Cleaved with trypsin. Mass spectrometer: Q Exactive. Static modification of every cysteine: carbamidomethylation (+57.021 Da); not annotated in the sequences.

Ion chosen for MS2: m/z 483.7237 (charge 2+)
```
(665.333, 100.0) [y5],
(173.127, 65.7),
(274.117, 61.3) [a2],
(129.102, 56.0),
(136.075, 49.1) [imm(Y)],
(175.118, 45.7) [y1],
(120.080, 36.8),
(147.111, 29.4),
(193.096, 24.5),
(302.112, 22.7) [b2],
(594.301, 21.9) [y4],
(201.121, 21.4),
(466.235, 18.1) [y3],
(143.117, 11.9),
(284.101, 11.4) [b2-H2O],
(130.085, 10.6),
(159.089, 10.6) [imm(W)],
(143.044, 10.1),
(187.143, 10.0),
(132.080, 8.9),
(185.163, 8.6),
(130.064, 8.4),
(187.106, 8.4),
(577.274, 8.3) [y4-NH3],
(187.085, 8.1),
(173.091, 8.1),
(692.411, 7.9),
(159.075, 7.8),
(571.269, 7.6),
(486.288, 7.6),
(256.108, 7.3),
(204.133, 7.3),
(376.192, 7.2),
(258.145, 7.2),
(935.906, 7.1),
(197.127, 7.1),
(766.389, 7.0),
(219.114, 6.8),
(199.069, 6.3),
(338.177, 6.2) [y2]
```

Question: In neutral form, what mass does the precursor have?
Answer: 965.433 Da [(m/z − 1.00728) × 2].

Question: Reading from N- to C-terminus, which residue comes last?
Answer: R, arginine.

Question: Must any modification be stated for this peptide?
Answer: No.

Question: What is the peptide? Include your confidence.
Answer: DWAQQYR
Confidence in the match: confident

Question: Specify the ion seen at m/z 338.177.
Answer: The ion at m/z 338.177 is y2, corresponding to the last 2 residues (YR), charge 1+.